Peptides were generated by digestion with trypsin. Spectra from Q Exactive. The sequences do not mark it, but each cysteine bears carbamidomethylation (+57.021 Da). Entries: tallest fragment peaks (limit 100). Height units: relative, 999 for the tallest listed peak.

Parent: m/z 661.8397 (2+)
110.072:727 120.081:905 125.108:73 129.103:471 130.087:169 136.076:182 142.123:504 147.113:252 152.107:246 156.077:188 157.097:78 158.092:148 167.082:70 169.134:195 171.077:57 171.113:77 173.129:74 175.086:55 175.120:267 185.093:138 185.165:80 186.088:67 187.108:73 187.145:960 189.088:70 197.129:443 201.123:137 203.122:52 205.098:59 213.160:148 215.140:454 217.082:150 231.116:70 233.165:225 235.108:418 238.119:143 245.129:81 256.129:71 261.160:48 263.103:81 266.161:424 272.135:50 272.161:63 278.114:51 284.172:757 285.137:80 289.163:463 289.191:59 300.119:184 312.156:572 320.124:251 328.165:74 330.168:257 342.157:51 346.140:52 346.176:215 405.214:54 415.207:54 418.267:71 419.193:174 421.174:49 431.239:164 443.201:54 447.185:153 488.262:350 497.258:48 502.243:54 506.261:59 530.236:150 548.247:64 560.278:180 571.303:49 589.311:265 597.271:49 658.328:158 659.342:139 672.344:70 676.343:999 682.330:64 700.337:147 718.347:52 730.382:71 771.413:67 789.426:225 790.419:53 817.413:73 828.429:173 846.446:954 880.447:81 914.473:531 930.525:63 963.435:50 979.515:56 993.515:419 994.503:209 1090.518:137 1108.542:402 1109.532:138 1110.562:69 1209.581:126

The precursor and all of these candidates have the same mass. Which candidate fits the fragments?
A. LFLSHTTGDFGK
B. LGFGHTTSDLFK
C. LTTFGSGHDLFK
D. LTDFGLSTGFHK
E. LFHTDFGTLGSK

Final answer: D, LTDFGLSTGFHK. Matches among the b and y ions: 4 for A, 3 for B, 5 for C, 14 for D and 3 for E.

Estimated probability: 99%
Ions assigned: {"y6+": 676.343, "a2+": 187.145, "y8+": 846.446, "imm. F": 120.081, "y2+": 284.172, "imm. H": 110.072, "b3-H2O+": 312.156, "y1-H2O+": 129.103, "b2+": 215.140, "b2-H2O+": 197.129, "y2-H2O+": 266.161, "y9+": 993.515, "int. DF-CO": 235.108, "y10+": 1108.542, "y4+": 488.262, "y5+": 589.311, "b3+": 330.168, "y1+": 147.113, "int. DFG": 320.124, "y7+": 789.426, "y8-H2O+": 828.429, "y1-NH3+": 130.087, "y3+": 431.239, "y6-H2O+": 658.328, "int. TD": 217.082, "int. LS": 201.123, "y11+": 1209.581, "int. DF": 263.103, "int. FH": 285.137, "int. GL": 171.113, "int. LS-CO": 173.129, "b8-H2O+": 817.413, "int. ST": 189.088, "y7-H2O+": 771.413, "int. FG": 205.098, "int. ST-H2O": 171.077, "int. FGLS": 405.214, "int. TGFH": 443.201, "int. GFH": 342.157, "int. TDFG": 421.174, "y5-H2O+": 571.303, "y9++": 497.258}